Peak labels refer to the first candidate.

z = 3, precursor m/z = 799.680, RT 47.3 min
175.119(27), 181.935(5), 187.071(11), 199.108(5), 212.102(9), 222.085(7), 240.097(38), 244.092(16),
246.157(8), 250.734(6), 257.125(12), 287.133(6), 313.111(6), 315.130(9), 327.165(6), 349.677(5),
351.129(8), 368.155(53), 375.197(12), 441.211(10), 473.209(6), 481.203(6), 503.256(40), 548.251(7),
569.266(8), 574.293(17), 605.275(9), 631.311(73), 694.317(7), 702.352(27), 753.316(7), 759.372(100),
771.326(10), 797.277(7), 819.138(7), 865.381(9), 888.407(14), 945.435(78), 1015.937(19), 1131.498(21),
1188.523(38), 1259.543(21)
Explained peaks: 175.12 -> y1 +R, 375.20 -> y3 +AE, 503.26 -> y5 +GA, 574.29 -> y6 +A, 631.31 -> y7 +G, 702.35 -> y8 +A, 759.37 -> y9 +G, 888.41 -> y10 +E, 945.44 -> y11 +G, 1131.50 -> y13 +GE, 1188.52 -> y14 +G, 240.10 -> b2 +(pyro)-QQ, 368.16 -> b3 +Q, 694.32 -> b7, 865.38 -> b9 +NG, 287.13 -> y2-NH3, 222.09 -> b2-H2O, 351.13 -> b3-NH3, 548.25 -> b5-H2O, 212.10 -> a2, 187.07 -> internal DA, 199.11 -> internal PT, 244.09 -> internal DAG, 257.13 -> internal QQ, 315.13 -> internal AGGE, 327.17 -> internal QPT, 441.21 -> internal PTGAN
Peptide: (pyro)-QQQPTGANGASDAGGEGEGAGAGAAER
Conf.: high
Modifications: cyclisation to pyroglutamate on the N-terminus
Elemental formula: C93H145N33O42
Calculated monoisotopic mass: 2396.0225 Da
Explained intensity: 84%
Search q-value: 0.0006
Protein: DEAD box RNA helicase (CHLRE_16g683500v5, A0A2K3CUX2)
Position in protein: 61-87
Organism: Chlamydomonas reinhardtii
Stretches of unproven order: Q1-Q2, P4-A7, N8-G9, A10-A13, G15-E16, G23-A24, A25-E26

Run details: The sample originates from Chlamydomonas reinhardtii. Enzymatic digestion was performed using trypsin. MS/MS acquired on Q Exactive HF.